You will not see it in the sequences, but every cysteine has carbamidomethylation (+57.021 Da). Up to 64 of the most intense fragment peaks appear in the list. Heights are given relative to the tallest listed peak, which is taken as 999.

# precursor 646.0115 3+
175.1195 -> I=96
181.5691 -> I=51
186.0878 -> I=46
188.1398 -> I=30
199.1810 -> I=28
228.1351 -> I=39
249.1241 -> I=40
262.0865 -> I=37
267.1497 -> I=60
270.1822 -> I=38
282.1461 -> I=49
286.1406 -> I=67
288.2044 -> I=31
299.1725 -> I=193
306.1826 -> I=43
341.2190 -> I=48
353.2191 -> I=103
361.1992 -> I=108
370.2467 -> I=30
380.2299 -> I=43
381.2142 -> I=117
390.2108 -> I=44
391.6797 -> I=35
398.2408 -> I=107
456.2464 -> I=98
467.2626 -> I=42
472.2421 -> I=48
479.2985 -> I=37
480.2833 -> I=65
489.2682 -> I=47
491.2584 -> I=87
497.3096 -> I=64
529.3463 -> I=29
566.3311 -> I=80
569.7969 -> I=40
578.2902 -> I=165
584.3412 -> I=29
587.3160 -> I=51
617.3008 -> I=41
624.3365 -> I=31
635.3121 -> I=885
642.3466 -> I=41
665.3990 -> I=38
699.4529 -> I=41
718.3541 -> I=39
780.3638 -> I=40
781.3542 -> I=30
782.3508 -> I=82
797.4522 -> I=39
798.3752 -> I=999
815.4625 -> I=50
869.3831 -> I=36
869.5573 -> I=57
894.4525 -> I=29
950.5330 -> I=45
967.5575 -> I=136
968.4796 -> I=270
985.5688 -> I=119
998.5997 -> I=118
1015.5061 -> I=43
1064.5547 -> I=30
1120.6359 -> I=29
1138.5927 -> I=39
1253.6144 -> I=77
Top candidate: QGLVVSVDK(+42.01)K(+42.01)YGSTNTR, probability 90%
Chemical formula: C83H138N24O29 | Matched intensity: 71% | Bond coverage: 14 of 16 | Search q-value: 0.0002 | From protein: Multiprotein-bridging factor 1 (MBF1, O14467) | Location: 38-54 | Neutral mass: 1935.013 Da
Matched peaks:
175.1195 y(1)
186.0878 b(2)
270.1822 int(GLV)
282.1461 b(3)-NH3
286.1406 int(DK(+42.01))
299.1725 b(3)
341.2190 int(K(+42.01)K(+42.01))
370.2467 a(4)
380.2299 b(4)-H2O
381.2142 b(4)-NH3
390.2108 y(3)
398.2408 b(4)
456.2464 int(DK(+42.01)K(+42.01))
472.2421 int(SVDK(+42.01))
479.2985 b(5)-H2O
480.2833 b(5)-NH3
491.2584 y(4)
497.3096 b(5)
566.3311 b(6)-H2O
569.7969 y(9) 2+
578.2902 y(5)
584.3412 b(6)
617.3008 y(6)-H2O
635.3121 y(6)
665.3990 b(7)-H2O
780.3638 y(7)-H2O
781.3542 y(7)-NH3
798.3752 y(7)
950.5330 b(9)-H2O
968.4796 y(8)
1120.6359 b(10)-H2O
1138.5927 y(9)
1253.6144 y(10)

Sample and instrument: The sample derives from Saccharomyces cerevisiae. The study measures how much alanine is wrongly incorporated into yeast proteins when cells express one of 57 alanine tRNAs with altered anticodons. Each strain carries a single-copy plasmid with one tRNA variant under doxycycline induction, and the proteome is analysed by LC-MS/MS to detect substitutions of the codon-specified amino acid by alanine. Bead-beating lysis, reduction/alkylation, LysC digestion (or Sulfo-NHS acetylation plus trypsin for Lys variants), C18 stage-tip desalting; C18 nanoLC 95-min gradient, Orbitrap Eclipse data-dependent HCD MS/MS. Conditions of this sample: material: cells; medium: medium lacking leucine and uracil. Protease used: trypsin. Instrument: Orbitrap Eclipse (fragmentation by HCD).